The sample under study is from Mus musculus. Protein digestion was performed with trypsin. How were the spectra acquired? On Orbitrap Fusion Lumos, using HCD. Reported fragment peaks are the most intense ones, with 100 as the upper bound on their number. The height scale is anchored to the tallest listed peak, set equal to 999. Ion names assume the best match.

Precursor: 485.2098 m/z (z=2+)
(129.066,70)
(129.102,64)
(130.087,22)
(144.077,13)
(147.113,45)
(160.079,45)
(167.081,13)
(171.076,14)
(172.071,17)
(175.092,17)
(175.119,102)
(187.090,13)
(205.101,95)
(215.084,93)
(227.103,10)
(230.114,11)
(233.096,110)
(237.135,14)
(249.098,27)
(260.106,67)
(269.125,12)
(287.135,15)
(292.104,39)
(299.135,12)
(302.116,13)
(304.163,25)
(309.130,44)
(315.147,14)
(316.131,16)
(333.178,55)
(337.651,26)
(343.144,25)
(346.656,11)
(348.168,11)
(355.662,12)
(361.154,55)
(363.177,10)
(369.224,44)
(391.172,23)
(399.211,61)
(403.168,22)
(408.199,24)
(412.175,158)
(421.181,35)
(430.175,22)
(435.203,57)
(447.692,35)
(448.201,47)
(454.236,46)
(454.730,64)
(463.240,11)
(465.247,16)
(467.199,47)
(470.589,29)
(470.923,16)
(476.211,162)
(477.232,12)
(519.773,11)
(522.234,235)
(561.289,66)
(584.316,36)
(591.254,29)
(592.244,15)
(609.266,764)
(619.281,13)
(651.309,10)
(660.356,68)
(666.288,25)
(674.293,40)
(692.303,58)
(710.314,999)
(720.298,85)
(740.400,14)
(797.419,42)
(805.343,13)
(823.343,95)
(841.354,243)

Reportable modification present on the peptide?
No, there is none to report.

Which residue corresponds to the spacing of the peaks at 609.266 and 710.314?
Gap 101.048: threonine (T), residue mass 101.048.

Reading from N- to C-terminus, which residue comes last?
Arginine [R].

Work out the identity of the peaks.
- y1+, 175.119
- y2+, 304.163
- y3+, 435.203
- y4+, 522.234
- y5+, 609.266
- y6+, 710.314
- y6++, 355.662
- y7+, 841.354
- y7++, 421.181
- b2+, 129.066
- b3+, 260.106
- b4+, 361.154
- y2-NH3+, 287.135
- y5-H2O+, 591.254
- y5-NH3+, 592.244
- y6-H2O+, 692.303
- y6-H2O++, 346.656
- y7-H2O+, 823.343
- y7-H2O++, 412.175
- y8-H2O++, 447.692
- b4-H2O+, 343.144
- b5-H2O+, 430.175
- int MT-CO, 205.101
- int MT-H2O, 215.084
- int MT, 233.096

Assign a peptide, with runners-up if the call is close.
GAMTSSMER, high

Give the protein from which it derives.
Myelin expression factor 2 (Myef2, Q8C854), residues 398 to 406.

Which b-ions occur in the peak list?
b2, b3 and b4.